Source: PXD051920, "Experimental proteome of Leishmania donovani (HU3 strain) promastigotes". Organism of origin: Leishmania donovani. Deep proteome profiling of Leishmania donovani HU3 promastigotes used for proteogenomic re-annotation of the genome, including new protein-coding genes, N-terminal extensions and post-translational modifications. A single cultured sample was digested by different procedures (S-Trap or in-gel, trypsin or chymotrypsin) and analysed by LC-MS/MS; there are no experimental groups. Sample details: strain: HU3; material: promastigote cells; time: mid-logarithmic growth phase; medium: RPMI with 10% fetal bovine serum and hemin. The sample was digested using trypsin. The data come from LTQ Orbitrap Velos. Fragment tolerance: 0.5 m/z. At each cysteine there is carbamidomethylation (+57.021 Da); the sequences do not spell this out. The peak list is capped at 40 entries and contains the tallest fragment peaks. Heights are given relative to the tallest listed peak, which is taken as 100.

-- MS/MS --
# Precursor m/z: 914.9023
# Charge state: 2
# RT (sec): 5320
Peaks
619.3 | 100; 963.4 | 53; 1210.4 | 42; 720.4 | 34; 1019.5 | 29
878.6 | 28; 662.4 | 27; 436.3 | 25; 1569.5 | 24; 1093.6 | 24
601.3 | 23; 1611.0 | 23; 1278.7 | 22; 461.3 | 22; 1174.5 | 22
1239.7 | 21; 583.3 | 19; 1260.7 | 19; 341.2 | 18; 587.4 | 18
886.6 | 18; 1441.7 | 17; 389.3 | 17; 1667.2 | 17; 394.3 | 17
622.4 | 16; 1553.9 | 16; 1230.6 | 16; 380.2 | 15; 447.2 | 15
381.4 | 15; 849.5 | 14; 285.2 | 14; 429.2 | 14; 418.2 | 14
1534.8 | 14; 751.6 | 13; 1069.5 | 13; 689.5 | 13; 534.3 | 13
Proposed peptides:
1. VCQYGQ[Deamidated]ENETPEFAR: 0.55
2. VCQYGQEN[Deamidated]ETPEFAR: 0.25
The site of the modification is ambiguous.
Fragment assignments for the first candidate:
ion	m/z
y5	619.3
y6	720.4
y7	849.5
y8	963.4
y11	1278.7
y12	1441.7
y13	1569.5
b10	1210.4
y5-H2O	601.3
b4-NH3	534.3